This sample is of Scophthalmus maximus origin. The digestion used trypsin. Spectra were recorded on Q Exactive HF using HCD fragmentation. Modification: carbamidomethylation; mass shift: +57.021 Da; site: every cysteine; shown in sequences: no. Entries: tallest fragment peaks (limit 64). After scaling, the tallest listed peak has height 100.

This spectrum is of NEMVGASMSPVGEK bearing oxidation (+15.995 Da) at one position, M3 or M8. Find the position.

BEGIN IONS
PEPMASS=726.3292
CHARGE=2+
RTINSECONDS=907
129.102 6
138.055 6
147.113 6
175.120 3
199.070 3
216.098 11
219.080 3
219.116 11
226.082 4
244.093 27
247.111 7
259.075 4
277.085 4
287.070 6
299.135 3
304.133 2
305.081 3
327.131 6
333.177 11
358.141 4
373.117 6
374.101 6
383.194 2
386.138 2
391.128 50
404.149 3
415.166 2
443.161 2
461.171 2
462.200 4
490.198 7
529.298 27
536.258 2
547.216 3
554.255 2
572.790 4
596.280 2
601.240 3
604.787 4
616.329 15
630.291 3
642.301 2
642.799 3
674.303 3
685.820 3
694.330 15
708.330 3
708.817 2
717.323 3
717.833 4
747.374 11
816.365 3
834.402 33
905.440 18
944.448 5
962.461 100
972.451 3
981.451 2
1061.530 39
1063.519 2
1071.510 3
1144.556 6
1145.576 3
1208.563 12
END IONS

M3 bears the modification, and the peptide is NEM(ox)VGASMSPVGEK. With the modification on M3 there is a fit to b3 at 391.128, y10 at 962.461 and y11 at 1061.530; with it on M8 there is not.

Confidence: 99%
Assigned peaks:
y1: 147.113
y3: 333.177
y5: 529.298
y6: 616.329
y7: 747.374
y8: 834.402
y9: 905.440
y10: 962.461
y11: 1061.530
y12: 1208.563
y12++: 604.787
b2: 244.093
b3: 391.128
b4: 490.198
b5: 547.216
y1-H2O: 129.102
y10-H2O: 944.448
y12-CH4SO++: 572.790
b2-H2O: 226.082
b3-CH4SO: 327.131
b3-H2O: 373.117
b3-NH3: 374.101
b6-CH4SO: 554.255
a2: 216.098
a4: 462.200
prec-CH4SO++: 694.330
prec-H2O++: 717.323
int(SM): 219.080
int(M(ox)V-CO): 219.116
int(M(ox)V): 247.111
int(EM(ox)-H2O): 259.075
int(EM(ox)): 277.085
int(M(ox)VG): 304.133
int(PVGE): 383.194